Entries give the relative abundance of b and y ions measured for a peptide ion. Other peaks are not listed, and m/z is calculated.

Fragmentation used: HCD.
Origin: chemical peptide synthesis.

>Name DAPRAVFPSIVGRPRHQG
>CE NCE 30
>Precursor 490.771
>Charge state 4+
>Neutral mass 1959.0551
Ion m/z	rel_int	Annotation
187.071	1000	b2
305.669	300	b6 2+
341.157	100	y3
379.203	200	b7 2+
401.895	3301	y11 3+
404.220	300	y7 2+
440.225	100	b4
453.754	1300	y8 2+
510.297	1801	y9 2+
511.262	600	b5
553.812	4299	y10 2+
586.329	1200	b16 3+
592.004	5298	y16 3+
602.339	10000	y11 2+
610.331	3301	b6
615.683	200	y17 3+
675.873	1000	y12 2+
757.399	1899	b7

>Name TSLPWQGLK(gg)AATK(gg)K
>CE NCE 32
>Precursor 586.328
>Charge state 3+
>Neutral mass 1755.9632
Ion m/z	rel_int	Annotation
147.113	600	y1
189.087	2300	b2
302.171	200	b3
389.251	900	y2
437.759	900	y6 2+
490.298	1600	y3
494.301	300	y7 2+
522.812	300	y8 2+
561.336	2000	y4
586.841	600	y9 2+
632.373	3201	y5
679.881	1300	y10 2+
728.407	10000	y11 2+
784.949	1500	y12 2+
874.510	1600	y6
883.467	200	b8
987.595	500	y7
1044.616	2800	y8
1172.675	1300	y9
1358.754	300	y10

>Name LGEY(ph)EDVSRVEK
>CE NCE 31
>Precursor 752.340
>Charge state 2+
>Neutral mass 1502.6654
Ion m/z	rel_int	Annotation
147.113	1899	y1
171.113	1700	b2
276.155	1500	y2
300.155	1600	b3
375.224	1100	y3
531.325	1000	y4
543.185	1801	b4
565.232	900	b9 2+
602.766	2600	y9 2+
614.766	700	b10 2+
618.357	4500	y5
667.287	2600	y10 2+
672.228	700	b5
679.287	1600	b11 2+
695.798	10000	y11 2+
717.425	3501	y6
787.255	1600	b6
832.452	3501	y7
886.323	400	b7
961.495	3101	y8
1129.456	800	b9
1204.525	1600	y9
1228.525	800	b10
1333.567	400	y10
1357.567	1400	b11
1390.589	900	y11

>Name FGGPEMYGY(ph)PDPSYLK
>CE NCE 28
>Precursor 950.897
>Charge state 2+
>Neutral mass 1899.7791
Ion m/z	rel_int	Annotation
147.113	600	y1
260.197	900	y2
423.260	300	y3
488.214	800	b5
510.292	200	y4
607.345	10000	y5
619.254	1100	b6
707.293	300	y11 2+
782.318	1100	b7
819.425	4299	y7
820.341	1801	y13 2+
848.852	700	y14 2+
1062.454	900	y8
1082.369	1500	b9
1119.476	6001	y9
1282.539	4500	y10
1294.449	1000	b11
1413.580	2100	y11

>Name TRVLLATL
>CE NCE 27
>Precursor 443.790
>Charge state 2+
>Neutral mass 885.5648
Ion m/z	rel_int	Annotation
132.102	4299	y1
233.150	4500	y2
258.156	200	b2
292.200	200	b5 2+
304.187	200	y3
327.719	300	b6 2+
357.224	200	b3
378.242	500	b7 2+
470.309	1801	b4
583.393	5000	b5
654.430	10000	b6
755.477	5098	b7

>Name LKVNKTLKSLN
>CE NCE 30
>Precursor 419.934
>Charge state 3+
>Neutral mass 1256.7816
Ion m/z	rel_int	Annotation
133.061	10000	y1
242.186	3101	b2
246.145	1300	y2
292.200	300	b5 2+
338.205	400	y6 2+
341.255	1100	b3
342.724	600	b6 2+
399.266	600	b7 2+
402.253	1200	y7 2+
455.298	300	b4
459.274	2400	y8 2+
461.272	3501	y4
506.829	3000	b9 2+
508.809	5400	y9 2+
563.371	800	b10 2+
572.856	8398	y10 2+
574.356	4500	y5
583.393	1300	b5
675.404	3701	y6
684.440	900	b6
803.499	1300	y7
917.541	900	y8